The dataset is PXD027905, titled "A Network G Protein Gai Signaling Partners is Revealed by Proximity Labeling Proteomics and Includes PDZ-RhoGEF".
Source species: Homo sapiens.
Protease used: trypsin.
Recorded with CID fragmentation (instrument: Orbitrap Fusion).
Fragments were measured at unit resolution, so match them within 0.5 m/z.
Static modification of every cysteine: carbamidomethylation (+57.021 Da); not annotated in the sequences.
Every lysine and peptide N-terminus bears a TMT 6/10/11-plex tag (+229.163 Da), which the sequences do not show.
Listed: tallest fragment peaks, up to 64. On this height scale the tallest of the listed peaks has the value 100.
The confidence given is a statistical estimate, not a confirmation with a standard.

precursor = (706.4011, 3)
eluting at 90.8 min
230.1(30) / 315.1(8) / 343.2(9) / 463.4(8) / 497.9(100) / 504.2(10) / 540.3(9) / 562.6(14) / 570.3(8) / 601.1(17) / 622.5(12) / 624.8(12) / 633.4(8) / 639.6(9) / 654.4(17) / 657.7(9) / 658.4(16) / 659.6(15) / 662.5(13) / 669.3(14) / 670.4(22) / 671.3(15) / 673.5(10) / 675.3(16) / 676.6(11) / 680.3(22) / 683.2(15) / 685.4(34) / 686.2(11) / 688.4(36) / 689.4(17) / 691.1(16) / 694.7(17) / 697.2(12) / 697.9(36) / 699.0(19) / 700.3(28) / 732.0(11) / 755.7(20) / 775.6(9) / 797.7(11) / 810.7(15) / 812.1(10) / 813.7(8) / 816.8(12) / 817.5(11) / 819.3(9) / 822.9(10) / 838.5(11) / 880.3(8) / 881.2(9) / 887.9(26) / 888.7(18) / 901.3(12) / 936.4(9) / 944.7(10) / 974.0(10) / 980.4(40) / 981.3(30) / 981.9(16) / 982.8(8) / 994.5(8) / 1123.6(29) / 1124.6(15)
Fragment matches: a(1)+ 315.1 | b(1)+ 343.2 | y(7)++ 497.9 | b(8)++ 562.6 | y(4)-H2O+ 685.4 | y(4)-H2O+ isotope 686.2 | y(12)++ 755.7 | y(13)++ 819.3 | y(14)++ 887.9 | y(7)+ 994.5 | b(8)+ 1123.6 | b(8)+ isotope 1124.6
Putative peptide: LHQLSSIDFSGGNRK
Certainty: probable, 90%
Mods: only the fixed ones
Chemical formula: C87[13C]8H155N25[15N]2O27
Monoisotopic mass: 2116.1795 Da
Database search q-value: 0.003
Protein match: Low-density lipoprotein receptor-related protein 8 (LRP8, Q14114)
Taxon: Homo sapiens
Order taken from the database: L4-D8, F9-K15